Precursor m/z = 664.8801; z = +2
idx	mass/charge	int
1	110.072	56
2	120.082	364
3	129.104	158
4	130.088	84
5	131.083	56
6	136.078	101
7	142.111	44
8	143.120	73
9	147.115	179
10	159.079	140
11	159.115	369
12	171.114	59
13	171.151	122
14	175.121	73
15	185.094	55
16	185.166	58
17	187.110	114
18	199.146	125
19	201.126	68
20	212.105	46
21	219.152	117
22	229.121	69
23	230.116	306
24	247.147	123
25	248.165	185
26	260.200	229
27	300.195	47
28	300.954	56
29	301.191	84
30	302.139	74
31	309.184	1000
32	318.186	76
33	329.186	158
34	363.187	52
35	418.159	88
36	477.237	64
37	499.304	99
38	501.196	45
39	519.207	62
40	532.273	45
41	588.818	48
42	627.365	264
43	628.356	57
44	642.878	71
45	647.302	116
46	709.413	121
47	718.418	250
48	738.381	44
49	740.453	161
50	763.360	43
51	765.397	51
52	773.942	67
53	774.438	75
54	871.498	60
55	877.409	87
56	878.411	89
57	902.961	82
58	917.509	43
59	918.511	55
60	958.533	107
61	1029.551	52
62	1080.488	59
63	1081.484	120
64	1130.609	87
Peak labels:
y1	175.121
y5	499.304
y7	627.365
y8	740.453
y9	871.498
y10	958.533
y11	1029.551
y12	1130.609
b2	199.146
b3	300.195
a2	171.151
Proposed sequence: VVTASMIGAPGLGR (prob. 0.99)
Modifications: none
Mass error: +13.1 ppm
Explained intensity: 16%
Bonds covered: 8 of 13
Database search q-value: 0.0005
Order not fixed by the main ion series: G8-A9, P10-G13

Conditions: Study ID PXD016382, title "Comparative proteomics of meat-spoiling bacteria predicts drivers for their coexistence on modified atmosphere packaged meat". The sample: material: bacterial cells; medium: meat simulation medium; time: exponential growth phase. Proteolytic enzyme: trypsin. Instrument = Q Exactive HF-X; fragmentation = HCD.